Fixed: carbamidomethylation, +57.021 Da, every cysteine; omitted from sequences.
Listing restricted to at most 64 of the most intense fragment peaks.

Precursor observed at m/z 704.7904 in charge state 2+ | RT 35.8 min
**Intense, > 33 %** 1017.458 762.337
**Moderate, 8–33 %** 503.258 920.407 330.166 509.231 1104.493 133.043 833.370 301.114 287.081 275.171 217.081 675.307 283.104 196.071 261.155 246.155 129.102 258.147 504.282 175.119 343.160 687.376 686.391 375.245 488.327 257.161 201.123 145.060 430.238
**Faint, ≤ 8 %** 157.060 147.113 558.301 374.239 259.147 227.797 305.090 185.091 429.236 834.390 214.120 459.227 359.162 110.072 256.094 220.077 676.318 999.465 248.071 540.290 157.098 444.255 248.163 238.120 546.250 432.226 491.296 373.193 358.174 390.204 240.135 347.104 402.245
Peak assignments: {"175.119": "y1", "246.155": "y2", "432.226": "y4", "503.258": "y5", "675.307": "y7", "762.337": "y8", "833.370": "y9", "920.407": "y10", "1017.458": "y11", "509.231": "y11^2+", "1104.493": "y12", "145.060": "b2", "305.090": "b3", "358.174": "y3-NH3", "287.081": "b3-H2O", "157.098": "int. SP-CO", "185.091": "int. SP", "220.077": "int. SC-CO", "248.071": "int. SC", "301.114": "int. GDAG", "343.160": "int. SPSA", "133.043": "imm(C(cam))"}
Suggested sequence: GSCSPSASGDAGEAR - 99%
Precursor mass error: -1.6 ppm
Matched intensity: 54%
Cleavages seen: 11 of 14
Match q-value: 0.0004
Source protein: Methionine--tRNA ligase, mitochondrial (Mars2, Q499X9)
Position in protein: 23-37
Taxon: Mus musculus
Peptide ends: one end was not made by the enzyme
Order not fixed by the main ion series: G1-S2, G9-D10, G12-E13

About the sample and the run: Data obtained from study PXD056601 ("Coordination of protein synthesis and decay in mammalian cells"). Taxonomy: Mus musculus. The proteins underwent trypsin digestion. The fragmentation method was HCD, and the measurements were made on Orbitrap Exploris 480.